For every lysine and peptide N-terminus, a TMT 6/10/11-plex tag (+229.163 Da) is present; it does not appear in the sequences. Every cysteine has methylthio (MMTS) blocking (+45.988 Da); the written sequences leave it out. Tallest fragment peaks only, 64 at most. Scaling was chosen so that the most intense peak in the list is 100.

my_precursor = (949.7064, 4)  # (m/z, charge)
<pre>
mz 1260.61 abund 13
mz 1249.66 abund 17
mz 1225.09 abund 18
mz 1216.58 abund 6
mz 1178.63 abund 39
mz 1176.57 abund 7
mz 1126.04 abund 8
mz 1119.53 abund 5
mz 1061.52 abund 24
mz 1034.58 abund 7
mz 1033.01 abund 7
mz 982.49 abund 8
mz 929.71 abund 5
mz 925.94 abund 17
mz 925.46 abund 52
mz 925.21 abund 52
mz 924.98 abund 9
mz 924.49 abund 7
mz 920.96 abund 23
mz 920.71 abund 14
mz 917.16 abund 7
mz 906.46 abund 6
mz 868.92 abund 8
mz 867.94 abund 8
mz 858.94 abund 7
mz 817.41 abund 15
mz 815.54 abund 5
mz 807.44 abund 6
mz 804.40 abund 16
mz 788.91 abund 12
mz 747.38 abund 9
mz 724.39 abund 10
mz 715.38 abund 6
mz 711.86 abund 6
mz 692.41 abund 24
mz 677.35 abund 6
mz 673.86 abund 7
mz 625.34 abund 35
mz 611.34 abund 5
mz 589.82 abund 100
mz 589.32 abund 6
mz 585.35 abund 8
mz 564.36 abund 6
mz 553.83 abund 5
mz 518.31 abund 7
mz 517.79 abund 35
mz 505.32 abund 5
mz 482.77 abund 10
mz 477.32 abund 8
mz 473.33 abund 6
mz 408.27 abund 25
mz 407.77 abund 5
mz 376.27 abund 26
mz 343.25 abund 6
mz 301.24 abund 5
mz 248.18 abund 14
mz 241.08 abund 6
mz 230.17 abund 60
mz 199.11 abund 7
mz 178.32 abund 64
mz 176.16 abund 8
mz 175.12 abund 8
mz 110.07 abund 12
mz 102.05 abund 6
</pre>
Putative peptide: IKDCVDAPTEGTLNENAS[Phospho]FGDARDGASTK
Estimated confidence: very high, 99%
Formula: C147[13C]12H259N39[15N]3O58PS2 | Precursor mass error: -3.6 ppm | Matched intensity: 76% | Bond coverage: 18 of 28 | Source protein: Large neutral amino acids transporter small subunit 3 (Slc43a1, Q8BSM7) | Protein's organism: Mus musculus | Residues the ladder does not order: K2-D3, V5-D6, N14-S18, F19-D21, A22-R23, G25-A26
Ion assignments: b6^2 (589.82) | tag ion (230.17) | p-H3PO4^4 (925.21) | p-H3PO4^4 isotope (925.46) | b6 (1178.63) | y8^2 (517.79) | b7^2 (625.34) | y1 (376.27) | b3^2 (408.27) | y19-H3PO4^2 (1061.52) | y5 (692.41) | y22-H3PO4^2 (1225.09) | b7 (1249.66) | y16-H3PO4^2 (925.94) | y14-H3PO4^2 (804.40) | b11^2 (817.41) | y23-H3PO4^2 (1260.61) | b10^2 (788.91) | b9^2 (724.39) | b4^2 (482.77) | y13-H3PO4^2 (747.38) | y15-H3PO4^2 (868.92) | y2 (477.32) | y20-H3PO4^2 (1126.04) | b12^2 (867.94) | y17-H3PO4^2 (982.49) | internal PT (199.11) | b13^2 (924.49) | b8^2 (673.86) | b12-H2O^2 (858.94) | y21-H3PO4^2 (1176.57) | y18-H3PO4^2 (1033.01) | y8 (1034.58) | y11^2 (677.35) | y12-H3PO4^2 (711.86) | b1 (343.25) | b9-H2O^2 (715.38) | y6 (807.44) | imm(E) (102.05) | y3 (564.36) | b3 (815.54)

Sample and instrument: The biological material was derived from Mus musculus. Experimental condition: strain: C57BL/6J; material: quadriceps muscle; extract: TiO2 phosphopeptide enrichment (acetyl-lysine flow-through); sex: female; mixed groups: young, aged, aged + Corylin, pooled reference. The enzyme used for digestion was trypsin. Instrument | Orbitrap Fusion Lumos.